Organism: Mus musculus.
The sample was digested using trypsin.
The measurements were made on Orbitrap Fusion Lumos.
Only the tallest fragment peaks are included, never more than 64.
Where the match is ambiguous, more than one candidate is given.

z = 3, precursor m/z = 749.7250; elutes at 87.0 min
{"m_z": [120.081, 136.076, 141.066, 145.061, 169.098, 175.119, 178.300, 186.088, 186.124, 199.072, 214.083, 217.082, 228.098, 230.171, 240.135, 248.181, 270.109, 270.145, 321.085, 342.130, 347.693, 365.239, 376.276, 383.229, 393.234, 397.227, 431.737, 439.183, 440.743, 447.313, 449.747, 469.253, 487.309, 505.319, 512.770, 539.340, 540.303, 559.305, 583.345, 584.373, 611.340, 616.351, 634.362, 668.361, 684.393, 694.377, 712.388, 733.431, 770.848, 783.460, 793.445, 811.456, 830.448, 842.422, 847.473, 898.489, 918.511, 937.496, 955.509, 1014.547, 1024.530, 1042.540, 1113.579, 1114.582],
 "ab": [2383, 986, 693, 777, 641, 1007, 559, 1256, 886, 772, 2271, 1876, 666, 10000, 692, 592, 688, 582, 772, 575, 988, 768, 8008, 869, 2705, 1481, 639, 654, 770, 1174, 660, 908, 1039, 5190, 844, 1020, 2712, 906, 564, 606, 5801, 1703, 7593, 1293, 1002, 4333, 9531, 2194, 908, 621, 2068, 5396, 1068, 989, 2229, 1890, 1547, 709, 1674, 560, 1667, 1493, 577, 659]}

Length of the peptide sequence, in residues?
The peptide has 17 residues.

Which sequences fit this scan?
- (+229.16)-YFATVSGSASEANVEEK(+229.16) (confident)

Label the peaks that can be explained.
Imm-F at 120.081, Imm-Y at 136.076, int. SG at 145.061, int. AN at 186.088, int. SE-H2O at 199.072, int. SE at 217.082, cleaved tag at 230.171, a1 at 365.239, y1 at 376.276, b1 at 393.234, y2-H2O at 487.309, y2 at 505.319, b2 at 540.303, a3 at 583.345, b3 at 611.340, y3-H2O at 616.351, y3 at 634.362, a4 at 684.393, b4-H2O at 694.377, b4 at 712.388, y4 at 733.431, a5 at 783.460, b5-H2O at 793.445, b5 at 811.456, y5-NH3 at 830.448, y5 at 847.473, b6 at 898.489, y6 at 918.511, b7-H2O at 937.496, b7 at 955.509, a8 at 1014.547, b8-H2O at 1024.530, b8 at 1042.540, b9 at 1113.579, b9 iso1 at 1114.582

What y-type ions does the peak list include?
y1, y2, y3, y4, y5 and y6.

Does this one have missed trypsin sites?
Count: 0.